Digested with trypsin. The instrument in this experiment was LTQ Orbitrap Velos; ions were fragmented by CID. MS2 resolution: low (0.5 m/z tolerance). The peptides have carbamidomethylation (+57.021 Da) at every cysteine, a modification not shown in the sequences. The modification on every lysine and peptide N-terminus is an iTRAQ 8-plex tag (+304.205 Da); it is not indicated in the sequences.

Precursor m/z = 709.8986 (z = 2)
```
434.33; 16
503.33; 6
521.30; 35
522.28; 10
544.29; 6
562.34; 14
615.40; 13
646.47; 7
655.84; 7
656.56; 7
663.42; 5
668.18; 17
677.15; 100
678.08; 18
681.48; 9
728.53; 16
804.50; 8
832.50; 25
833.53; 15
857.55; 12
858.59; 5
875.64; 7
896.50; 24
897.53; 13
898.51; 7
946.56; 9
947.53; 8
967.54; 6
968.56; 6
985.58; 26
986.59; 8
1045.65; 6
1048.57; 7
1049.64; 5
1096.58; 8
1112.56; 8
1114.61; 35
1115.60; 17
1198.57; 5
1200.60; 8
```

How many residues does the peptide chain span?
10 amino acid residues.

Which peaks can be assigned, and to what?
- y6, 615.40
- y7, 728.53
- y8, 857.55
- y9, 985.58
- b1, 434.33
- b2, 562.34
- b4, 804.50
- b5, 875.64
- b6, 946.56
- b7, 1045.65
- y9-H2O, 967.54
- y9-NH3, 968.56
- a3, 663.42
- y9 isotope, 986.59

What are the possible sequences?
* EQEIAAVQAR: confident

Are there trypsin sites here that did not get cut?
It has none.